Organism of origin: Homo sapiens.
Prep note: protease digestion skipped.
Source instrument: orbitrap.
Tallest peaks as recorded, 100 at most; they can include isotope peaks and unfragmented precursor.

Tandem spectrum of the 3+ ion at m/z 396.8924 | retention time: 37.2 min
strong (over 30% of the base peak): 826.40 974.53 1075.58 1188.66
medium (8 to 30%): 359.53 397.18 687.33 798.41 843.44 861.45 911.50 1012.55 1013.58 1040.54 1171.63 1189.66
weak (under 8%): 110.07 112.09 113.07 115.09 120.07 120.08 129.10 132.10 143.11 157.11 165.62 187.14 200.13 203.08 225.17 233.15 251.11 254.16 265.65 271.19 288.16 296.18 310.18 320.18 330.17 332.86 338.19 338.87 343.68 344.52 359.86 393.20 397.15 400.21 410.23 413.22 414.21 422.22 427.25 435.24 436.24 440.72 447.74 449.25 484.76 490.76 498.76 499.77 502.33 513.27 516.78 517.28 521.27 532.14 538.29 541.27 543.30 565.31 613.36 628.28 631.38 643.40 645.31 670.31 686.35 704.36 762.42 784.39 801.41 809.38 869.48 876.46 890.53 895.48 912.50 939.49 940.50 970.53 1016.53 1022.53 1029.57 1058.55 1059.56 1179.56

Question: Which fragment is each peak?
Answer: y1 at 132.10; y2 at 233.15; y4 at 502.33; y5 at 631.38; y6 at 762.42; y7 at 876.46; y8 2+ at 516.78; b2 2+ at 157.11; b3 at 427.25; b5 at 687.33; b6 at 843.44; b6 2+ at 422.22; y5-H2O at 613.36; b2-NH3 at 296.18; b3-NH3 at 410.23; b4-NH3 at 541.27; b5-NH3 at 670.31; b6-NH3 at 826.40; b6-H2O 2+ at 413.22; b7-NH3 at 939.49; b8-NH3 at 1040.54; prec at 1188.66; immonium R-NH3 at 112.09; b7-NH3 13C at 940.50; prec 13C at 1189.66

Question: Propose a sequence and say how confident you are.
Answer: RRNMERLTL
Est. probability: 99%